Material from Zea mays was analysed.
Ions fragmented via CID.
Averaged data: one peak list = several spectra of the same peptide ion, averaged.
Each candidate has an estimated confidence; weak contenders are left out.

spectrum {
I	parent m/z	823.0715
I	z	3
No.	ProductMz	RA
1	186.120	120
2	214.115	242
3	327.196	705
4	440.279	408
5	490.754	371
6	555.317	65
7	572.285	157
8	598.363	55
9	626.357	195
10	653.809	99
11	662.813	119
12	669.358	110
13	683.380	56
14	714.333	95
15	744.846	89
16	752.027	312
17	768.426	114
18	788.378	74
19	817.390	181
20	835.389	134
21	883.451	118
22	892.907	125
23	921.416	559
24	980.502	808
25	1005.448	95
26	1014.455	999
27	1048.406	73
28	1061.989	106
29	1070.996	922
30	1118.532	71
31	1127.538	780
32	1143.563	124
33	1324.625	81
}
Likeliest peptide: NVIIWGN(+0.98)HSSSQYPDVNHATVK
Match confidence: 0.95
Next best: NVIIWGNHSSSQ(+0.98)YPDVNHATVK 0.05
These differ only in where the modification sits.
Bonds covered: 12 of 21; Protein: Malate dehydrogenase, cytoplasmic (Q08062); Order not fixed by the main ion series: N1-V2, H8-Q12, H18-K22
What each peak is, assuming the first: 186.120 -> a2, 214.115 -> b2, 327.196 -> b3, 440.279 -> b4, 490.754 -> y9²⁺, 555.317 -> y5, 572.285 -> y10²⁺, 598.363 -> a5, 626.357 -> b5, 653.809 -> b12-H2O²⁺, 662.813 -> b12²⁺, 669.358 -> y6, 683.380 -> b6, 714.333 -> y13-H2O²⁺, 752.027 -> y20³⁺, 768.426 -> y7, 817.390 -> prec-NH3³⁺, 835.389 -> y15²⁺, 883.451 -> y8, 892.907 -> y16²⁺, 921.416 -> y17²⁺, 980.502 -> y9, 1005.448 -> b9-NH3, 1014.455 -> y18²⁺, 1061.989 -> y19-H2O²⁺, 1070.996 -> y19²⁺, 1118.532 -> y20-H2O²⁺, 1127.538 -> y20²⁺, 1143.563 -> y10, 1324.625 -> b12